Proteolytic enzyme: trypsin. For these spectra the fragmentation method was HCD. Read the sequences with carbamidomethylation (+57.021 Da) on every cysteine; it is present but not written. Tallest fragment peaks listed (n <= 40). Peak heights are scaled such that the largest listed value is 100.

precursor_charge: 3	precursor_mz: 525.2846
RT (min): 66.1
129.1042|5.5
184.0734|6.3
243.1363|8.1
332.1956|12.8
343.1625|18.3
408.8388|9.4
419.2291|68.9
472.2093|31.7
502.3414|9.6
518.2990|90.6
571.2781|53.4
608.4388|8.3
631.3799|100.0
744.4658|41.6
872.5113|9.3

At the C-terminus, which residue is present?
Lysine, written K.

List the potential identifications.
NDLEVMQILVSGGAK
Confidence: 99%
Alternatives: n/a

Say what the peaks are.
332.1956  y4
419.2291  y5
518.2990  y6
631.3799  y7
744.4658  y8
343.1625  b3
472.2093  b4
571.2781  b5
129.1042  y1-H2O
243.1363  int(LE)

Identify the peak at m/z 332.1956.
Ion y4 is the peak at m/z 332.1956: the last 4 residues (GGAK), charge 1+.

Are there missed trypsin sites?
Missed sites: 0.